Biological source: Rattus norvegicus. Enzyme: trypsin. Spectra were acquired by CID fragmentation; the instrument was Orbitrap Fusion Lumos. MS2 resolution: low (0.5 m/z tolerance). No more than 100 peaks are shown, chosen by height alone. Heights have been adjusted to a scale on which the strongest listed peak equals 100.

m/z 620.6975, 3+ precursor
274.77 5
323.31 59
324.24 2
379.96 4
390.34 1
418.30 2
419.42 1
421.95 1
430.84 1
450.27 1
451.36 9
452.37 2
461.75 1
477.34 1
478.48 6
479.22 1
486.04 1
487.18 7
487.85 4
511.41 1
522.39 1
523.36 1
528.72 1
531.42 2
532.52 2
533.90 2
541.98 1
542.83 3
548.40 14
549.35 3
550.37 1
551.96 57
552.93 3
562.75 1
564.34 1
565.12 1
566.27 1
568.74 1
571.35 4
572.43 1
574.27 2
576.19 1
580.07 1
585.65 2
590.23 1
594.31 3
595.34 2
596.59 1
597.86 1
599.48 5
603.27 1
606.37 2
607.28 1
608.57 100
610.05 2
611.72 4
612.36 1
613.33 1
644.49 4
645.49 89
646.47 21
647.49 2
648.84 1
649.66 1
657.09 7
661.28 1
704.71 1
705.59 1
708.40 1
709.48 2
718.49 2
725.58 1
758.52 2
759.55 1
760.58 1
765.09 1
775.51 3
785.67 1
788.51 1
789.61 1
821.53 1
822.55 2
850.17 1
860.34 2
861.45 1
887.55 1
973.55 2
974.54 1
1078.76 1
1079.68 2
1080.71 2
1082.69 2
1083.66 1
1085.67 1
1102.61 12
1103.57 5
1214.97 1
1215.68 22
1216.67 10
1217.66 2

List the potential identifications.
[+304.2071]-YYQTIEIPPK[+304.2071]
ID confidence: secure, 99%

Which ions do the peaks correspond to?
m/z 274.77: y2²⁺
m/z 323.31: y3²⁺
m/z 379.96: y4²⁺
m/z 451.36: y1
m/z 452.37: y1 13C
m/z 478.48: b5-H2O²⁺
m/z 548.40: y2
m/z 549.35: y2 13C
m/z 599.48: b7-H2O²⁺
m/z 606.37: y8-H2O²⁺
m/z 608.57: b7²⁺
m/z 645.49: y3
m/z 646.47: y3 13C
m/z 657.09: b8²⁺
m/z 758.52: y4
m/z 759.55: y4 13C
m/z 973.55: b5
m/z 974.54: b5 13C
m/z 1102.61: b6
m/z 1103.57: b6 13C
m/z 1215.68: b7
m/z 1216.67: b7 13C

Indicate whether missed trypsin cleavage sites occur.
There are none.